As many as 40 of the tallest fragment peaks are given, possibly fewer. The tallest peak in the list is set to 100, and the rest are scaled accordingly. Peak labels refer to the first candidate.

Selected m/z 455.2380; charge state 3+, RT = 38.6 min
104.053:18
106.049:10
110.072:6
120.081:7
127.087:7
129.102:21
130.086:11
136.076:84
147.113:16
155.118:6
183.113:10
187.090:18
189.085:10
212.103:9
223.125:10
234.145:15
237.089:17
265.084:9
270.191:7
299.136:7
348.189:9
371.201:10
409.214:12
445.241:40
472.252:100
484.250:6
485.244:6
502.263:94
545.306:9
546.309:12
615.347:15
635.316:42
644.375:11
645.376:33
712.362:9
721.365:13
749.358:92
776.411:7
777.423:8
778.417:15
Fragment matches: 472.252 is b4; 502.263 is y5; 749.358 is b6; 136.076 is Imm-Y; 635.316 is b5; 445.241 is y4; 129.102 is y1-H2O; 147.113 is y1; 234.145 is y2; 615.347 is y6; 721.365 is a6; 130.086 is y1-NH3; 223.125 is y4²⁺; 712.362 is y7-NH3; 212.103 is int PN; 348.189 is y3; 127.087 is b2-NH3²⁺; 299.136 is int PNS; 270.191 is b2; 484.250 is y5-H2O
Putative peptide: RLSDYNIGPNSK
Match confidence: 99%
Modifications: none; Share of listed intensity explained: 72%; Bonds covered: 9 of 11; Neutral mass: 1362.692 Da; Residues the ladder does not order: R1-L2, S3-D4

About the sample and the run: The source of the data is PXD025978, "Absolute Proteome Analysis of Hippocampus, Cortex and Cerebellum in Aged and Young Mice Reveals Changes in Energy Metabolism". Sample species: Mus musculus. Sample conditions: strain: C57BL/10J; extract: SDS lysate, MED FASP LysC and trypsin digest. Protein digestion was performed with trypsin. Spectra were recorded on Q Exactive HF using HCD fragmentation.